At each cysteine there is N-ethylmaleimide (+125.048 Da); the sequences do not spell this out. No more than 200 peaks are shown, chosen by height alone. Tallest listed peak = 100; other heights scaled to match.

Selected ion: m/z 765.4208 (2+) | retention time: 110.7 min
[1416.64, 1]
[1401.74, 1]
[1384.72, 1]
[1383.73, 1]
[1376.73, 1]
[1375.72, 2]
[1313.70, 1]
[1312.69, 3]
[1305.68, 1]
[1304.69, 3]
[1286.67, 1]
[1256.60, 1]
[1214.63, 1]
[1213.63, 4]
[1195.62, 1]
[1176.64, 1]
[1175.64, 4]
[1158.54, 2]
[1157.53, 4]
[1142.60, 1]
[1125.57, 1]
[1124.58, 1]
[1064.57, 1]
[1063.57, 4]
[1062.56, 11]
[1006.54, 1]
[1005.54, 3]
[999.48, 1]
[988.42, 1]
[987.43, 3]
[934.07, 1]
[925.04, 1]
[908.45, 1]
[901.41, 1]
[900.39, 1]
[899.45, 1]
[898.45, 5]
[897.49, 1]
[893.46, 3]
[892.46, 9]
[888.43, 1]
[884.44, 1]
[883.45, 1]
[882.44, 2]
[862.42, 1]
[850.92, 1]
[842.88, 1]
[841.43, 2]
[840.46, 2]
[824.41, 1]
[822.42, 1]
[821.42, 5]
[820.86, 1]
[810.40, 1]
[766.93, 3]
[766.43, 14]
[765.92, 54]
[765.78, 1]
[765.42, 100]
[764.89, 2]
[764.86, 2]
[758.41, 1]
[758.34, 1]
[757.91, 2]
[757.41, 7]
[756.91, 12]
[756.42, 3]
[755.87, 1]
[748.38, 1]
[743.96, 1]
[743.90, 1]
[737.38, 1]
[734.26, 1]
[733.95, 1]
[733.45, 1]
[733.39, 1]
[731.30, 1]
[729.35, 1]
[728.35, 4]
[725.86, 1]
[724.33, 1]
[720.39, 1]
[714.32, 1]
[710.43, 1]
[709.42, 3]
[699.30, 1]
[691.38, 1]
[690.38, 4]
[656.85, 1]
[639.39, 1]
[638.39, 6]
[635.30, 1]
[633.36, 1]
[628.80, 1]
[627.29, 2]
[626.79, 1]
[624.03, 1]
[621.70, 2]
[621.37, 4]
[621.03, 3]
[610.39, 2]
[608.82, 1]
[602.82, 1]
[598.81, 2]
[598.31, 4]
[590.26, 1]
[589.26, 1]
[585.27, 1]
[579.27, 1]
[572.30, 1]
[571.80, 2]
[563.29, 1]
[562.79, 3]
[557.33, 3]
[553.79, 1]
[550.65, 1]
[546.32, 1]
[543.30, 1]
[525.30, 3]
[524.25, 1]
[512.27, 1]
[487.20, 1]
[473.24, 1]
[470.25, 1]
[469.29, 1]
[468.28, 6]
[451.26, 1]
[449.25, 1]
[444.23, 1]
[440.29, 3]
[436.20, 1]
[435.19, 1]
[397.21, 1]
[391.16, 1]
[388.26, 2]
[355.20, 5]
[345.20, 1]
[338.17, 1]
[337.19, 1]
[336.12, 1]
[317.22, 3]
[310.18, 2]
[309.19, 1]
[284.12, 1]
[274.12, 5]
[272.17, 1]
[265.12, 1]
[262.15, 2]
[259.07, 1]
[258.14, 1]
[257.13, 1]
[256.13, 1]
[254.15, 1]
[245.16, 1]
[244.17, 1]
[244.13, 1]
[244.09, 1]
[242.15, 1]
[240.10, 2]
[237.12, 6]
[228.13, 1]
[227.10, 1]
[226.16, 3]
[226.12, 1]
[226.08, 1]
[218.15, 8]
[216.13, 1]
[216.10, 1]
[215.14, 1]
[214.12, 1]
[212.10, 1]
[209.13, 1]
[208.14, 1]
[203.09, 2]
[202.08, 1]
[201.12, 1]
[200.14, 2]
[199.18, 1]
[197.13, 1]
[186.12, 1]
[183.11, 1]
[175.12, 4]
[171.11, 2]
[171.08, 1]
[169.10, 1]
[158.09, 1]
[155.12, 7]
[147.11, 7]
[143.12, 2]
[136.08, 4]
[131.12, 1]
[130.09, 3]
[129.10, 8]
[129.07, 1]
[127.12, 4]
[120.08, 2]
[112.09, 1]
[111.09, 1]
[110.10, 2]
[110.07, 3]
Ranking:
1. (+26.02)-KAEIGIAMGSGTAVAK	probable, 90%
Mods: an acetaldehyde adduct on the N-terminus; Calculated mass: 1528.8283 Da; Share of listed intensity explained: 73%; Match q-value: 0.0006; Measured neutral mass: 1528.827 Da; Order not fixed by the main ion series: G11-T12
Fragment annotation:
  127.12 a1
  129.10 y1-H2O
  130.09 y1-NH3
  143.12 IG-CO internal
  147.11 y1
  155.12 b1
  171.11 IG internal
  200.14 y2-H2O
  201.12 y2-NH3
  202.08 GSG internal
  203.09 AM internal
  208.14 b2-H2O
  209.13 b2-NH3
  218.15 y2
  226.16 b2
  242.15 GIA internal
  317.22 y3
  337.19 b3-H2O
  338.17 b3-NH3
  355.20 b3
  388.26 y4
  440.29 a4
  449.25 b9++
  451.26 b4-NH3
  468.28 b4
  469.29 b4 M+1
  512.27 b11-H2O++
  525.30 b5
  546.32 y6
  562.79 b12-H2O++
  563.29 b12-H2O++ M+1
  571.80 b12++
  572.30 b12++ M+1
  598.31 b13-H2O++
  598.81 b13-H2O++ M+1
  610.39 a6
  621.37 b6-NH3
  633.36 y7
  638.39 b6
  639.39 b6 M+1
  656.85 b14++
  690.38 y8
  691.38 y8 M+1
  709.42 b7
  710.43 b7 M+1
  756.42 parent-H2O++
  756.91 parent-NH3++
  757.41 parent-NH3++ M+1
  757.91 parent-NH3++ M+2
  758.41 parent-NH3++ M+3
  765.42 parent++
  765.92 parent++ M+1
  766.43 parent++ M+2
  766.93 parent++ M+3
  821.42 y9
  822.42 y9 M+1
  840.46 b8
  892.46 y10
  893.46 y10 M+1
  897.49 b9
  1005.54 y11
  1006.54 y11 M+1
  1062.56 y12
  1063.57 y12 M+1
  1064.57 y12 M+2
  1124.58 b12-H2O
  1125.57 b12-H2O M+1
  1142.60 b12
  1175.64 y13
  1176.64 y13 M+1
  1195.62 b13-H2O
  1213.63 b13
  1214.63 b13 M+1
  1286.67 y14-H2O
  1304.69 y14
  1305.68 y14 M+1
  1312.69 b14
  1313.70 b14 M+1
  1375.72 y15
  1376.73 y15 M+1
  1383.73 b15
  1384.72 b15 M+1

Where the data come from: Organism(s): Drosophila melanogaster. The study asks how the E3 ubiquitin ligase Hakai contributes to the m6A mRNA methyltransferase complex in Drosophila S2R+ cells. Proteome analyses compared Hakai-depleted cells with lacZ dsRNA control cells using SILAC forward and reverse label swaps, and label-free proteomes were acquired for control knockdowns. Experimental condition: strain: S2R+; material: cells; genotype: control knockdown (lacZ dsRNA). The proteins were cleaved with trypsin. The spectra come from Q Exactive Plus, and fragmentation was by HCD.